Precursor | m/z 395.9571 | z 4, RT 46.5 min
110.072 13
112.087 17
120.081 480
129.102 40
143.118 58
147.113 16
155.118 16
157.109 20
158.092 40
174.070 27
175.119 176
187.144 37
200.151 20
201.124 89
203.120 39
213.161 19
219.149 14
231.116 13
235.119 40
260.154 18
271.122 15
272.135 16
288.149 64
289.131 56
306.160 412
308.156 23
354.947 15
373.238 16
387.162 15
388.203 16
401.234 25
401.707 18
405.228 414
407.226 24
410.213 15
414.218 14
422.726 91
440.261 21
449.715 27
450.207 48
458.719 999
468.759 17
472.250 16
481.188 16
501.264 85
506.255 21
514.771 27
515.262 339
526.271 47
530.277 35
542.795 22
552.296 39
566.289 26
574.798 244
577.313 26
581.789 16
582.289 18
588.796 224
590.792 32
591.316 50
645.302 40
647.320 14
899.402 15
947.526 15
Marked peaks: 175.119 -> y1 +R; 306.160 -> y2 +M; 405.228 -> y3 +V; 203.120 -> y3 2+; 552.296 -> y4 +F; 468.759 -> y7 2+ +RDL; 526.271 -> y8 2+ +D; 590.792 -> y9 2+ +E; 288.149 -> b2 +RM; 401.234 -> b3 +L; 530.277 -> b4 +E; 645.302 -> b5 +D; 458.719 -> b7 2+ +RD; 515.262 -> b8 2+ +L; 588.796 -> b9 2+ +F; 157.109 -> y1-H2O; 158.092 -> y1-NH3; 289.131 -> y2-NH3; 388.203 -> y3-NH3; 581.789 -> y9-H2O 2+; 271.122 -> b2-NH3; 899.402 -> b7-NH3; 449.715 -> b7-H2O 2+; 450.207 -> b7-NH3 2+; 506.255 -> b8-H2O 2+; 260.154 -> a2; 373.238 -> a3; 231.116 -> VM internal; 272.135 -> DR internal; 387.162 -> DRD internal; 112.087 -> imm. R-NH3; 120.081 -> imm. F; 582.289 -> y9-H2O 2+ 13C
First choice: RMLEDRDLFVMR, 99%
Calculated monoisotopic mass: 1579.7963 Da
Bond coverage: 9 of 11
Protein match: Eukaryotic translation initiation factor 3 subunit A (EIF3A, Q14152)
Residues: 752-763
Organism: Homo sapiens
Precursor neutral mass: 1579.799 Da

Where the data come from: The sample derives from Homo sapiens. Ions fragmented via HCD.